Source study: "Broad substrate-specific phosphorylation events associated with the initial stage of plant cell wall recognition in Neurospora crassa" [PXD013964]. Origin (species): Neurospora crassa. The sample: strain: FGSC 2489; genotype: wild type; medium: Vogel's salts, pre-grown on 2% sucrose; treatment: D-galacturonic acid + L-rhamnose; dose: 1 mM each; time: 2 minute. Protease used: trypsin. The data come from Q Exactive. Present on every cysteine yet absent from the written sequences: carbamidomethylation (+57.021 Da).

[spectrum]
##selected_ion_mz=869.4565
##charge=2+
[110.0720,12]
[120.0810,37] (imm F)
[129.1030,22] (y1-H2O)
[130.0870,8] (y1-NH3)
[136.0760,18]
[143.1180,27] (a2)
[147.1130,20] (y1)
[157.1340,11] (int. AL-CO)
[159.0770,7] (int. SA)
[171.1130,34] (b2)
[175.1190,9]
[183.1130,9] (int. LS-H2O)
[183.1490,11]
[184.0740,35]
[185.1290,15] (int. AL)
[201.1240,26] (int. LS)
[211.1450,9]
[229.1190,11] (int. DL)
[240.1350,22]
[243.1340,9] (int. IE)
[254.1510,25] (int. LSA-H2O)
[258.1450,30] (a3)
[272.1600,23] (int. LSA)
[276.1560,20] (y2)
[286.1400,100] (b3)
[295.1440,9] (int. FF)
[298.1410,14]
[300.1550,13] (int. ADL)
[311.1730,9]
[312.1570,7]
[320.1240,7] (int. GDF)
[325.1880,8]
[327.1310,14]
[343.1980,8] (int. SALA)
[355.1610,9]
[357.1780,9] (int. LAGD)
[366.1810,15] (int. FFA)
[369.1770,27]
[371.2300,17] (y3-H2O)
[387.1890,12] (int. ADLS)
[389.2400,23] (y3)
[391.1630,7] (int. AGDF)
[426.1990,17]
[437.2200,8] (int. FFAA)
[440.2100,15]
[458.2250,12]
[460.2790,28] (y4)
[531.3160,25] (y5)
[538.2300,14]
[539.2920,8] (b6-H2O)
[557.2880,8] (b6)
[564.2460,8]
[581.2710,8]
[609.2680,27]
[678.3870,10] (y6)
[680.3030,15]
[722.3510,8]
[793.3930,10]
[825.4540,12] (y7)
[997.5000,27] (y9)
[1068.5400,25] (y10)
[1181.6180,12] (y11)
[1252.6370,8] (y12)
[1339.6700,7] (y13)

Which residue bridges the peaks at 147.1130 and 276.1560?
Delta = 129.0430; match: glutamate (E) (residue mass 129.0426).

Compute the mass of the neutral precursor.
1736.898 Da. Working: subtract the proton mass 1.00728 from the m/z, then multiply by 2.

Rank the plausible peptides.
VADLSALAGDFFAAIEK (confident)

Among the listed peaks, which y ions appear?
y1, y2, y3, y4, y5, y6, y7, y9, y10, y11, y12 and y13.

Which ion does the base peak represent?
Identity of m/z 286.1400: b3 - the first 3 residues (VAD), charge 1+.

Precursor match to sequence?
Theory gives m/z 869.4565; the error is then 0.0 ppm.

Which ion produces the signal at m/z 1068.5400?
Peak m/z 1068.5400 -> y10: the last 10 residues (AGDFFAAIEK), charge 1+.